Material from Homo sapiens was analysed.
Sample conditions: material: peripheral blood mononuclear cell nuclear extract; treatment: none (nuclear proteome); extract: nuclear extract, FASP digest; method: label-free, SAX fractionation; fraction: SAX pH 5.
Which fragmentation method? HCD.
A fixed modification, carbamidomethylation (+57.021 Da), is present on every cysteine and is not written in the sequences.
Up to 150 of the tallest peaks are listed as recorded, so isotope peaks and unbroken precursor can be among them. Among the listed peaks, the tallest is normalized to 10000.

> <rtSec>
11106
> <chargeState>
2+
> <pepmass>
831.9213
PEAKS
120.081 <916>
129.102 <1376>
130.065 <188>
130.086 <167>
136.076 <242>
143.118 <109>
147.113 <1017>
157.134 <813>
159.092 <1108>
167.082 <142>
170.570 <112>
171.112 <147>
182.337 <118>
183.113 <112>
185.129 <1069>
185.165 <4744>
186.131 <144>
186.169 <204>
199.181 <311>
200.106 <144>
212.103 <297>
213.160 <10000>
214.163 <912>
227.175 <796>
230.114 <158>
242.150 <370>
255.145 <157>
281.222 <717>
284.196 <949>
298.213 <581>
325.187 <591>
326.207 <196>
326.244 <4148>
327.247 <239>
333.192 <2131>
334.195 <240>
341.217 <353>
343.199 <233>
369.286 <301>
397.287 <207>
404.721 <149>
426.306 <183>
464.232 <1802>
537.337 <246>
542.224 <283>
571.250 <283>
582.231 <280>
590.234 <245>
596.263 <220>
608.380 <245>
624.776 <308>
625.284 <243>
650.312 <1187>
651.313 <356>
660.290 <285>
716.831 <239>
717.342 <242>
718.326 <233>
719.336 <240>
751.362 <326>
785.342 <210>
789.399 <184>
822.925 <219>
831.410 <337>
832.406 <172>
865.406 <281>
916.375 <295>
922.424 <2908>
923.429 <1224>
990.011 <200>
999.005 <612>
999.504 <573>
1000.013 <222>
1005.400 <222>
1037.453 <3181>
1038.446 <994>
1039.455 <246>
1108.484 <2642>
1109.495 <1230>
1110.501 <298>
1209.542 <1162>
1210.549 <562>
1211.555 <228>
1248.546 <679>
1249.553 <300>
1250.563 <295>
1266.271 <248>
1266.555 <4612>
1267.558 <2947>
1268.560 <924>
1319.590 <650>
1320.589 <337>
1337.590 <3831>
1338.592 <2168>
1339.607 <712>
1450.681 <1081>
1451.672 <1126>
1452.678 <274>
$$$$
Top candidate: VLLAGTADGNTWMWK - 0.99
Modified residues: none
Bond coverage: 13 of 14
Protein: Angio-associated migratory cell protein (AAMP, Q13685)
Protein's organism: Homo sapiens
Measured neutral mass: 1661.828 Da
Residues whose order the peaks leave open: V1-L2
Fragment annotation:
147.113,y1
333.192,y2
464.232,y3
650.312,y4
751.362,y5
865.406,y6
922.424,y7
1037.453,y8
1108.484,y9
1209.542,y10
1266.555,y11
1337.590,y12
1450.681,y13
213.160,b2
326.244,b3
129.102,y1-18
130.086,y1-17
596.263,y10-18^2+
1248.546,y11-18
624.776,y11-18^2+
1319.590,y12-18
660.290,y12-18^2+
716.831,y13-18^2+
537.337,b6-18
608.380,b7-18
185.165,a2
157.134,int. LA-28
185.129,int. LA
199.181,int. LL-28
212.103,int. AGT-18
227.175,int. LL
230.114,int. AGT
242.150,int. LAG
298.213,int. LLA
343.199,int. LAGT
159.092,immonium W
186.131,int. LA isotope
186.169,a2 isotope
214.163,b2 isotope
327.247,b3 isotope
334.195,y2 isotope
625.284,y11-18^2+ isotope
651.313,y4 isotope
923.429,y7 isotope
1109.495,y9 isotope
1110.501,y9 2nd isotope
1210.549,y10 isotope
1211.555,y10 2nd isotope
1249.553,y11-18 isotope
1250.563,y11-18 2nd isotope
1267.558,y11 isotope
1268.560,y11 2nd isotope
1320.589,y12-18 isotope
1338.592,y12 isotope